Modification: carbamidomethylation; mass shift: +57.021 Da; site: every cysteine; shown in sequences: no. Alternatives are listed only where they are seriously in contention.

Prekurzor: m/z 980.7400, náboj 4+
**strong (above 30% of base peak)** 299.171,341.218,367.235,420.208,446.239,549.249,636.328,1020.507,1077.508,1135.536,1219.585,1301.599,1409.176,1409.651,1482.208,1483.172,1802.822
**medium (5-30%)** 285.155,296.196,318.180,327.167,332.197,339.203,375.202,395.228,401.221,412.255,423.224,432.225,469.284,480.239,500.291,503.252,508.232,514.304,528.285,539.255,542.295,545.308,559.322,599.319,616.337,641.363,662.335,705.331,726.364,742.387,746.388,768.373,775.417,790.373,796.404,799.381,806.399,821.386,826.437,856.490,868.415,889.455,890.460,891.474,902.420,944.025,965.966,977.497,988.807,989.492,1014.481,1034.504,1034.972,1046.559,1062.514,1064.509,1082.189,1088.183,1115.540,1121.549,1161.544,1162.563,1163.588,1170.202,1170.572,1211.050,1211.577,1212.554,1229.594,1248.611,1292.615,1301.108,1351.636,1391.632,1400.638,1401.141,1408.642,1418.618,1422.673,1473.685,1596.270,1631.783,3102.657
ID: LNLAFVANLFNTYPCLHKPNNNDIDMNLLEGESK as its M+1 isotope
Chance of being right: 0.85
Modifications: only the fixed ones; Elemental formula: C173H268N46O54S2; Share of listed intensity explained: 55%; Precursor neutral mass: 3918.931 Da (M+1 peak)
Ions assigned:
m/z 285.155: internal-VAN
m/z 299.171: internal-NLA
m/z 318.180: internal-AFV
m/z 332.197: internal-LAF
m/z 341.218: b3
m/z 375.202: internal-NLF
m/z 395.228: b4-17
m/z 412.255: b4
m/z 420.208: y4
m/z 432.225: internal-FVAN
m/z 446.239: internal-NLAF
m/z 508.232: internal-PCLH
m/z 542.295: b5-17
m/z 549.249: y5
m/z 559.322: b5
m/z 636.328: internal-PCLHK
m/z 641.363: b6-17
m/z 662.335: y6
m/z 775.417: y7
m/z 826.437: b8-17
m/z 889.455: y8
m/z 890.460: y8 iso1
m/z 965.966: y17^2+
m/z 1020.507: y9
m/z 1034.504: y18^2+
m/z 1135.536: y10
m/z 1211.050: y21-17^2+
m/z 1219.585: y21^2+
m/z 1248.611: y11
m/z 1292.615: y22-17^2+
m/z 1301.108: y22^2+
m/z 1301.599: y22^2+ iso1
m/z 1351.636: y23^2+
m/z 1408.642: y24^2+
m/z 1473.685: y25-17^2+
m/z 1482.208: y25^2+
m/z 1802.822: y16

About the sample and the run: The biological material was derived from Homo sapiens. Proteolysis was carried out with trypsin. Fragmented by HCD.